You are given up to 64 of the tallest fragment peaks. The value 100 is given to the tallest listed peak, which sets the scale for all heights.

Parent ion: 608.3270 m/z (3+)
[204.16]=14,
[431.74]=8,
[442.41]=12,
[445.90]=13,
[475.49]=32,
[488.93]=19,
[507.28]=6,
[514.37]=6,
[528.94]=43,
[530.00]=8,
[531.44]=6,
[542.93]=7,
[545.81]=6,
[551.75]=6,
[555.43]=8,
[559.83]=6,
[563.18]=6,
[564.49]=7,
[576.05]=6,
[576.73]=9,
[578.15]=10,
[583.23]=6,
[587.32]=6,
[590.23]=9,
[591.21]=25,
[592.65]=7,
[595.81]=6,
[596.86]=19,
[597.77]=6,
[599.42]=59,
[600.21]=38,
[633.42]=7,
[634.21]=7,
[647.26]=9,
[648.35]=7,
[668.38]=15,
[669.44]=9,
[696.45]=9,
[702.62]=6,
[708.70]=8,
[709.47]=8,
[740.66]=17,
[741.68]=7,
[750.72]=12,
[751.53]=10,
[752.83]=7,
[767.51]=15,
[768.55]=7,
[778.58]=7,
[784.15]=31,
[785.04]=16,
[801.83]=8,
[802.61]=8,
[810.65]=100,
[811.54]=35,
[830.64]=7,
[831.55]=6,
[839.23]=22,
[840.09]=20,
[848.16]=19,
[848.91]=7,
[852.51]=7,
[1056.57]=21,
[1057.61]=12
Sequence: KQSPINVPQYHVLDGK
Probability correct: 99%
Mass error: -8.0 ppm
Matched intensity: 40%
Cleavages seen: 7 of 15
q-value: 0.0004
Protein's organism: Chlamydomonas reinhardtii
Precursor neutral mass: 1821.959 Da
Assigned peaks: y2 204.16, b11(3+) 431.74, y5-NH3 514.37, y9(2+) 528.94, y5 531.44, y10(2+) or b10(2+) 578.15, b11(2+) 647.26, y6 or b6 668.38, b12(2+) 696.45, y13(2+) 740.66, b7 767.51, b7+i 768.55, y14(2+) 784.15, b14(2+) 810.65, b15(2+) or y15-H2O(2+) 839.23, y15(2+) 848.16, y9 1056.57, y9+i 1057.61

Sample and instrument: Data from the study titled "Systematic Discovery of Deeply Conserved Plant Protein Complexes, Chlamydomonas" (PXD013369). The sample was sourced from Chlamydomonas reinhardtii. Conditions of this sample: run type: fraction series; strain: UTEX 2337 (cell wall-less); material: whole cells; extract: nuclear extract (CelLytic PN kit); method: size exclusion fractionation (BioSep-SEC-s4000), Orbitrap Fusion; fraction: 34. Enzyme used for proteolysis: trypsin. Fragment m/z values are accurate only to about 0.5.